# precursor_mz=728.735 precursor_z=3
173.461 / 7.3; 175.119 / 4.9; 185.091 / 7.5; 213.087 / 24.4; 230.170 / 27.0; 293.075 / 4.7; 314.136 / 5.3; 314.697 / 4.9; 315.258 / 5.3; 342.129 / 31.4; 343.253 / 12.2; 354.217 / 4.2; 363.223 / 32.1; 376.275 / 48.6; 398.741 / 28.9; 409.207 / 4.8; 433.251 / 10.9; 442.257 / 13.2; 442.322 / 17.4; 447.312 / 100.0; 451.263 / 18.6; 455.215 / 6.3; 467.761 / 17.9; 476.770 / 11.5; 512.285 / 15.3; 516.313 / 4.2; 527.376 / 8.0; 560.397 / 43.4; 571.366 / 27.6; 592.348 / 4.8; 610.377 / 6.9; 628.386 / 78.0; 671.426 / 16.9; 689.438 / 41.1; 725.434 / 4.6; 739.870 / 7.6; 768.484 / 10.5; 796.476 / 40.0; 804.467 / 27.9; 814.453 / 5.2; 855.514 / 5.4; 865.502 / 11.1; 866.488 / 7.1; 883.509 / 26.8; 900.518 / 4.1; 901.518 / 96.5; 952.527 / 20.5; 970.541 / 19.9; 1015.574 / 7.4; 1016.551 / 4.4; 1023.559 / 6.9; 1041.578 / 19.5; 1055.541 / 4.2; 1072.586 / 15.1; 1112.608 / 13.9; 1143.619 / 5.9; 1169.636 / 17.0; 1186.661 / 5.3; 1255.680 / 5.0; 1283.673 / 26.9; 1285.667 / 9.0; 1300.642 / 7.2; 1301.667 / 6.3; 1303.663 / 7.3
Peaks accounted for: 185.091 (internal PD-CO) | 213.087 (internal PD) | 230.170 (intact tag) | 315.258 (a1+) | 342.129 (internal PDE) | 343.253 (b1+) | 376.275 (y1+) | 442.257 (y6-H2O++) | 442.322 (b2+) | 447.312 (y2+) | 451.263 (y6++) | 455.215 (internal PDEI) | 560.397 (y3+) | 571.366 (b3+) | 610.377 (b4-H2O+) | 628.386 (b4+) | 671.426 (y4-H2O+) | 689.438 (y4+) | 725.434 (b5+) | 768.484 (a6+) | 796.476 (b6+) | 804.467 (y5+) | 855.514 (a7+) | 865.502 (b7-H2O+) | 883.509 (b7+) | 901.518 (y6+) | 952.527 (b8-H2O+) | 970.541 (b8+) | 1023.559 (b9-H2O+) | 1041.578 (b9+) | 1072.586 (y8+) | 1112.608 (b10+) | 1143.619 (y9+) | 1169.636 (b11+) | 1255.680 (a12+) | 1283.673 (b12+)
Hits:
* (tmt)-IVEGPASSAAGNPDEIAK(tmt)	near certain
Formula: C89[13C]8H160N22[15N]2O32
Backbone bonds with an ion: 17 of 17
Order taken from the database: none

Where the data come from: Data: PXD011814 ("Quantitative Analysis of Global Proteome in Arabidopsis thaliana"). The sample was taken from Arabidopsis thaliana. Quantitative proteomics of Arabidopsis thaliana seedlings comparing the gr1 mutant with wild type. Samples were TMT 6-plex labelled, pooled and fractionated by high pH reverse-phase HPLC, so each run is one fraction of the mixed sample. Liquid nitrogen grinding, urea lysis, TCA precipitation, trypsin digestion, TMT 6-plex labelling, high pH RP-HPLC into 18 fractions, nanoLC-MS/MS on Q Exactive with EASY-nLC 1000. Sample details: material: seedling. The digesting enzyme was trypsin. MS/MS on Q Exactive, fragmentation by HCD.